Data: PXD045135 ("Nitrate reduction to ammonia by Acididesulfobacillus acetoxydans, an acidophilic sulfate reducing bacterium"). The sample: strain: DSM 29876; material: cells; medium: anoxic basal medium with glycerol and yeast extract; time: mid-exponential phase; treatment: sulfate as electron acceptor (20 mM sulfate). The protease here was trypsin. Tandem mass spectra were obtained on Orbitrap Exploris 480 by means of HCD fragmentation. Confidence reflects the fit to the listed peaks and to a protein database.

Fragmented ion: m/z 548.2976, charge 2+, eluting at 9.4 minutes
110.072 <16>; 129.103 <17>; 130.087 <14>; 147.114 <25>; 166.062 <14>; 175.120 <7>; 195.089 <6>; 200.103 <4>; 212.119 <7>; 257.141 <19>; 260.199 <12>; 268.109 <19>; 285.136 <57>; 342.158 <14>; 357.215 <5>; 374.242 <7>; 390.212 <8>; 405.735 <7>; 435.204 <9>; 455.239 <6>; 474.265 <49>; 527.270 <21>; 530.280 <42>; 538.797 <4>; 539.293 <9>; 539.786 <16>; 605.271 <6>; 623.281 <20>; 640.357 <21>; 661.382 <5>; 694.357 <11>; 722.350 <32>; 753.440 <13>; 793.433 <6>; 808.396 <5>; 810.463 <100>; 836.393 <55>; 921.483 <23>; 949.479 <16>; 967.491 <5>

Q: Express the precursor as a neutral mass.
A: The expression (m/z − 1.00728) × 2 evaluates to 1094.581 Da.

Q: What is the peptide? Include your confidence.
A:
  RYDSTVNLK (prob. 99%)

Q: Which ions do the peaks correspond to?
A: 129.103 = y_1-H2O; 130.087 = y_1-NH3; 147.114 = y_1; 260.199 = y_2; 357.215 = y_3-NH3; 374.242 = y_3; 435.204 = b_3; 539.293 = precursor-H2O²⁺; 539.786 = precursor-NH3²⁺; 605.271 = b_5-H2O; 623.281 = b_5; 694.357 = a_6; 722.350 = b_6; 808.396 = a_7; 836.393 = b_7; 921.483 = a_8; 949.479 = b_8
Probable second peptide in the scan: FHGLLHSGAR, charge 2, m/z 547.80; its peaks: 175.120 = y_1; 285.136 = b_2; 342.158 = b_3; 390.212 = y_4; 527.270 = y_5; 640.357 = y_6; 753.440 = y_7; 810.463 = y_8